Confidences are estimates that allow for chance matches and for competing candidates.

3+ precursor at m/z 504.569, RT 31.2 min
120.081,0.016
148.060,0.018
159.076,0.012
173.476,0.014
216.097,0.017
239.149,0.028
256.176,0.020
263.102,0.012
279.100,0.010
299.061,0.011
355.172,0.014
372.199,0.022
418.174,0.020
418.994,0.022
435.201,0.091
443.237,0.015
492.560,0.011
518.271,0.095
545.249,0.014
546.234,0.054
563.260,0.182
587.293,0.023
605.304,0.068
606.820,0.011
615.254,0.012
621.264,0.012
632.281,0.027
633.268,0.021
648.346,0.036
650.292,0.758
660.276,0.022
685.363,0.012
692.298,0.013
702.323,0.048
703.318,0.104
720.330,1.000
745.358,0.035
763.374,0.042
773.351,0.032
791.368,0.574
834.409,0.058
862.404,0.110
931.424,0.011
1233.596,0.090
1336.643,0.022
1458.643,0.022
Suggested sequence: VRFDSDAASQRME
How sure: 0.99
Elemental formula: C61H98N20O23S | Share of listed intensity explained: 90% | Bond coverage: 10 of 12 | Protein: HLA class I histocompatibility antigen, A alpha chain (HLA-A, P04439) | Protein positions: 58-70 | Neutral mass: 1510.685 Da | Order not shown by the fragments: V1-R2, F3-D4
Marked peaks: y1+ 148.060; y2+ 279.100; y3+ 435.201; y4+ 563.260; y5+ 650.292; b2+ 256.176; b4+ 518.271; b5+ 605.304; b6+ 720.330; b7+ 791.368; b8+ 862.404; b11+ 1233.596; y3-NH3+ 418.174; y4-H2O+ 545.249; y4-NH3+ 546.234; y5-H2O+ 632.281; y5-NH3+ 633.268; b2-NH3+ 239.149; b2-NH3++ 120.081; b5-H2O+ 587.293; b6-H2O+ 702.323; b7-H2O+ 773.351; b9-H2O+ 931.424; a7+ 763.374; a8+ 834.409; int(AS) 159.076; int(SQ) 216.097; int(FD) 263.102; int(SQR) 372.199; int(ASQR) 443.237

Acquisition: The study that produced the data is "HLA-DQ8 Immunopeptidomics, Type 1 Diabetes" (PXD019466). The sample material stems from Homo sapiens. Sample conditions: material: B lymphoblastoid cells (EBV-transformed), HLA-DQ8 immunopurified peptides; extract: anti-HLA-DQ immunoaffinity, acid elution. These are peptides measured without any protease digest. Acquisition was done on Orbitrap Fusion.